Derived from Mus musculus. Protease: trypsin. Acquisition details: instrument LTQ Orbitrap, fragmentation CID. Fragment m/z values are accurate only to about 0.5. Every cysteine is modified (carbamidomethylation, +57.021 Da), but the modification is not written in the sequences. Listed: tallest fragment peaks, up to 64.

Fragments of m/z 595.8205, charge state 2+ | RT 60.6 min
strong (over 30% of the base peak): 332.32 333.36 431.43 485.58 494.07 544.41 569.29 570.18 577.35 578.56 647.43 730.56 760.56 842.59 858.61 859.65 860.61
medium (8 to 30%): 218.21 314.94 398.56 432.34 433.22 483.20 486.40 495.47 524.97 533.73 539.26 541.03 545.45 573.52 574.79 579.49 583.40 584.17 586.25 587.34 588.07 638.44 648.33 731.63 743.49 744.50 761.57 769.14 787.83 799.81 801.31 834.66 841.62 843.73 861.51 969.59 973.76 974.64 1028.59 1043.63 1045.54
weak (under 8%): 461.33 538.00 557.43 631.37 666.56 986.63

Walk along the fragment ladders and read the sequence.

The 2+ precursor at m/z 595.8205 corresponds to a neutral mass of 1189.626 Da.

y series, C-terminal end first, starting from the mass of water plus a proton (19.018):
y2 218.21: +199.19 = maybe A + K/Q; order not shown
y3 332.32: +114.11 = N
y4 431.43: +99.11 = V
y5 544.41: +112.98 = L/I
y6 730.56: +186.15 = W
y7 858.61: +128.05 = K/Q
y8 986.63: +128.02 = K/Q
From the final y ion to the full peptide (MH+): 204.00 = maybe F + G, or G + M(+15.99); order not shown

The b series goes from the N-terminus, and its starting value is a proton (1.007):
b? 461.33: +460.32 = a stretch of undetermined residues
b? 647.43: +186.10 = W
b? 760.56: +113.13 = L/I
b? 859.65: +99.09 = V
b? 973.76: +114.11 = N
MH+ - H2O - last b ion: 198.86 = maybe A + K/Q; order not shown

Combined: [gap 204.00](K/Q)(K/Q)WLVN[gap 199.19]. These steps give only the mass of each gap. L = Leu or Ile.

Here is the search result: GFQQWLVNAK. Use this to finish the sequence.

- GF: calculated 204.090, observed 204.00
- AK: calculated 199.132, observed 199.19
The whole peptide comes to 1189.624 Da, against 1189.626 measured.

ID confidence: 0.99
Fragment ions: 218.21 y2, 332.32 y3, 431.43 y4, 432.34 y4 iso1, 461.33 b4, 494.07 y8++, 544.41 y5, 545.45 y5 iso1, 647.43 b5, 648.33 b5 iso1, 730.56 y6, 731.63 y6 iso1, 743.49 b6-NH3, 760.56 b6, 761.57 b6 iso1, 841.62 y7-NH3 or b7-H2O, 842.59 b7-NH3, 843.73 b7-NH3 iso1, 858.61 y7, 859.65 b7, 860.61 b7 iso1, 973.76 b8, 986.63 y8